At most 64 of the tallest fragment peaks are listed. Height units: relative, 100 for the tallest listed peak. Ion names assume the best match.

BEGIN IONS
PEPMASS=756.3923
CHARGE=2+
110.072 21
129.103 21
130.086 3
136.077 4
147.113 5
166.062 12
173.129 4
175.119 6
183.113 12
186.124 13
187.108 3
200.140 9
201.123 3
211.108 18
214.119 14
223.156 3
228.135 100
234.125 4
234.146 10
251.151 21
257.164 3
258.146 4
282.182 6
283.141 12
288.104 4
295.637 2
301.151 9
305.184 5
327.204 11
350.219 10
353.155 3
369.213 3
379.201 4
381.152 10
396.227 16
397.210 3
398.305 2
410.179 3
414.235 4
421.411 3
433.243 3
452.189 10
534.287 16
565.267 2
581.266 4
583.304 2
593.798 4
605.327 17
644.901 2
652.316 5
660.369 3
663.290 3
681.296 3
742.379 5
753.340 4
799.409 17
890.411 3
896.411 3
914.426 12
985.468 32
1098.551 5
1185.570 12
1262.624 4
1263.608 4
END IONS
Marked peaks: 147.113 = y1+ | 234.146 = y2+ | 305.184 = y3+ | 433.243 = y4+ | 534.287 = y5+ | 605.327 = y6+ | 742.379 = y7+ | 799.409 = y8+ | 914.426 = y9+ | 985.468 = y10+ | 1098.551 = y11+ | 1185.570 = y12+ | 228.135 = b2+ | 327.204 = b3+ | 414.235 = b4+ | 129.103 = y1-H2O+ | 130.086 = y1-NH3+ | 896.411 = y9-H2O+ | 211.108 = b2-NH3+ | 396.227 = b4-H2O+ | 397.210 = b4-NH3+ | 200.140 = a2+ | 173.129 = int SI-CO | 183.113 = int SI-H2O | 186.124 = int NV-CO | 187.108 = int VS | 201.123 = int SI | 214.119 = int NV | 283.141 = int NVS-H2O | 301.151 = int NVS | 381.152 = int ADGH | 110.072 = imm H
Best candidate: LNVSIADGHATQASK (very high, 99%)
PTMs: none
Molecular formula: C63H106N20O23
Source protein: Imidazoleglycerol-phosphate dehydratase (65E11.030, Q9HEG3)
Location: 41-55
Organism: Neurospora crassa
Precursor neutral mass: 1510.770 Da
Residues the ladder does not order: L1-N2

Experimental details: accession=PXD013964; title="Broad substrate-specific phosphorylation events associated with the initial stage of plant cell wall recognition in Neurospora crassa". Origin (species): Neurospora crassa. Experimental condition: strain: FGSC 2489; genotype: wild type; medium: Vogel's salts, pre-grown on 2% sucrose; treatment: cellobiose; dose: 0.5%; time: 2 minute. Protease for the digest: trypsin. Instrument of acquisition: Q Exactive.